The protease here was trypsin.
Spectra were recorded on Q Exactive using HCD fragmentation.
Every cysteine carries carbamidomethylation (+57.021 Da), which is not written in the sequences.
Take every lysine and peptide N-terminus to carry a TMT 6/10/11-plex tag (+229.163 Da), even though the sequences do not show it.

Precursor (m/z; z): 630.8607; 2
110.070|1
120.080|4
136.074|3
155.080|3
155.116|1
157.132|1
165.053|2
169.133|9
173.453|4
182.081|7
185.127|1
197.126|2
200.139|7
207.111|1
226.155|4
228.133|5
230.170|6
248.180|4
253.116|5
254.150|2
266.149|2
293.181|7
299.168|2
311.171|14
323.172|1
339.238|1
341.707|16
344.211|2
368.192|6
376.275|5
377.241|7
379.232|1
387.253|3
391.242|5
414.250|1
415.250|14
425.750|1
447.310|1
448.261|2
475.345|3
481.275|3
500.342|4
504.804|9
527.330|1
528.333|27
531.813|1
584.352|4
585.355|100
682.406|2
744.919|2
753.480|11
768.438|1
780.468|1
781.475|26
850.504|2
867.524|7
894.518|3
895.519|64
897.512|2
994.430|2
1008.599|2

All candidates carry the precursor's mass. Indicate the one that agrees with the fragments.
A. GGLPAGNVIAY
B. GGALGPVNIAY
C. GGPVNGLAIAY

GGALGPVNIAY, option B.

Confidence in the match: secure
Assigned peaks:
immonium Y: 136.074
int. GP: 155.080
int. AL-CO: 157.132
int. PV-CO: 169.133
y1+: 182.081
int. AL: 185.127
int. PV: 197.126
int. NI-CO: 200.139
int. NI: 228.133
intact tag: 230.170
y2+: 253.116
int. GPV: 254.150
int. PVN: 311.171
b2+: 344.211
int. GPVN: 368.192
a3+: 387.253
b3+: 415.250
a4+: 500.342
b4+: 528.333
b5+: 585.355
b6+: 682.406
a7+: 753.480
b7+: 781.475
a8+: 867.524
b8+: 895.519
b9+: 1008.599